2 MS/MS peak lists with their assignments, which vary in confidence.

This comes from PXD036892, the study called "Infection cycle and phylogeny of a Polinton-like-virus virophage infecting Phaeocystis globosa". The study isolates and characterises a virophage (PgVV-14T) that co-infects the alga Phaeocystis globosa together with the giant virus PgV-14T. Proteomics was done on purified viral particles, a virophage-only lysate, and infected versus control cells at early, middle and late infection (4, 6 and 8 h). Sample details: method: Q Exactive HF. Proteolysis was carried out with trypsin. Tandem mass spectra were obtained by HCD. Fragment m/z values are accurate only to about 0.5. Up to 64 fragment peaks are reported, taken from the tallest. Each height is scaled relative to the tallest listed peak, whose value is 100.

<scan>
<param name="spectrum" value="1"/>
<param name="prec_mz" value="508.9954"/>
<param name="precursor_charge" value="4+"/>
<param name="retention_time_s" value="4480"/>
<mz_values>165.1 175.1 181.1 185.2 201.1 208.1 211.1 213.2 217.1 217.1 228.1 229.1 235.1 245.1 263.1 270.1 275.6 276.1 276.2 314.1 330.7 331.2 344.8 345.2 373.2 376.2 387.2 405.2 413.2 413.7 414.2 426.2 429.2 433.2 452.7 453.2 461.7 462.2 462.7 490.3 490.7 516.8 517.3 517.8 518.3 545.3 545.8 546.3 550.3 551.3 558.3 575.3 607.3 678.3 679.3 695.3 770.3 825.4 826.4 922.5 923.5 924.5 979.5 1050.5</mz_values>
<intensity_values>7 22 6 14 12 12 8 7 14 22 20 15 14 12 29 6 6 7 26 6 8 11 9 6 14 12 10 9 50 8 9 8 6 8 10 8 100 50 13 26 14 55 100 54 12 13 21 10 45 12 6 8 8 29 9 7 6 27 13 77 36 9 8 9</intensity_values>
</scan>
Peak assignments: nothing assigned
Best hit: unidentified

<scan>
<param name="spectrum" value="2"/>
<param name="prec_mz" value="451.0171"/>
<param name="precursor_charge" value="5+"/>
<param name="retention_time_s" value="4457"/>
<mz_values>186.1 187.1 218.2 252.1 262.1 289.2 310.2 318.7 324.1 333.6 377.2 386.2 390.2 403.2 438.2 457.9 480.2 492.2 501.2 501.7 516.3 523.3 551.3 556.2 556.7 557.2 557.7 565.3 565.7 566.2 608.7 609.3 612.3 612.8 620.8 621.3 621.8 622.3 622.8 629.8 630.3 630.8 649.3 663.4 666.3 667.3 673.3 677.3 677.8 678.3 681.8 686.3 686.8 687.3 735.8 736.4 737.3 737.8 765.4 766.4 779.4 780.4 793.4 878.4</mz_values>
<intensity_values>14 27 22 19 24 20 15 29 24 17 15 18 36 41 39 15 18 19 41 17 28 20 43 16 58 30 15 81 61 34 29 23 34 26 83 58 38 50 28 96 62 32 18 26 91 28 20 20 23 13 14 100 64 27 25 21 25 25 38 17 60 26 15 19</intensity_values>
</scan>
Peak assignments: 480.2 y4; 609.3 y5 +E; 779.4 y7 +IG; 765.4 y15++; 565.3 b6; 630.3 b13++; 737.3 b16++ +VGG; 333.6 y6++ or b7++; 649.3 y6-NH3 or b7-NH3; 666.3 y6 or b7; 793.4 y16++ or b17++; 780.4 y7 M+1
Best hit: YSAADGTGHWAAAVGGIGEEGFK (prob. 85%)
Formula: C100H143N27O33; Calculated mass: 2250.0342 Da; Intensity explained: 22%